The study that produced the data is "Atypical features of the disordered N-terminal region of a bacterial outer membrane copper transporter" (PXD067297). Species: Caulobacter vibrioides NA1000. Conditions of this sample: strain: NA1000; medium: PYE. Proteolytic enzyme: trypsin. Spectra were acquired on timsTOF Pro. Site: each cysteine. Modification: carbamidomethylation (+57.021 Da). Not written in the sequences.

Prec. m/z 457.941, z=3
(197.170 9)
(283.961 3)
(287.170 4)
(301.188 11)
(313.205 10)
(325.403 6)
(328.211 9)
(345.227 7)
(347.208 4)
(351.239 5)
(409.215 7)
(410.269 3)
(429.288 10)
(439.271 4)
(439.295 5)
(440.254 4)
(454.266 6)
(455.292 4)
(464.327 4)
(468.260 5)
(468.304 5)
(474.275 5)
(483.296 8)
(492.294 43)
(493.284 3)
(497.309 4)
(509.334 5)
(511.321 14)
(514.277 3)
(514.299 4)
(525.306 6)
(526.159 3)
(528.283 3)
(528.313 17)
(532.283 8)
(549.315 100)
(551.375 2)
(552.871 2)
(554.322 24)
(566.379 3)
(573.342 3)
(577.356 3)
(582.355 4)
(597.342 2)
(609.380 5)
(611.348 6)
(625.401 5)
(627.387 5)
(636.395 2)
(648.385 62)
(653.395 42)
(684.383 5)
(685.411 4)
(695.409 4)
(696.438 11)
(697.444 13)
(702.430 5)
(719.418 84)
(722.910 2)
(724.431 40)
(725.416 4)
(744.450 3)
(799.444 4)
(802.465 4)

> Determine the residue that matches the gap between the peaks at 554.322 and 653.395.
A gap of 99.073 fits valine (V), residue mass 99.068.

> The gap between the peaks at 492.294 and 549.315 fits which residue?
The gap is 57.021, which matches glycine (G), residue mass 57.021.

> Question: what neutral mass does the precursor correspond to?
A neutral mass of 1370.801 Da follows from (m/z − 1.00728) × 3.

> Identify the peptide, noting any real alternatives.
- KASGLPVAVGFGIR - 0.99

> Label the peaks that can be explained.
- y3, 345.227
- y4, 492.294
- y5, 549.315
- y6, 648.385
- y7, 719.418
- b3, 287.170
- b6, 554.322
- b7, 653.395
- b8, 724.431
- b11²⁺, 514.299
- y5-NH3, 532.283
- b5-H2O, 439.271
- b5-NH3, 440.254
- a7, 625.401
- a8, 696.438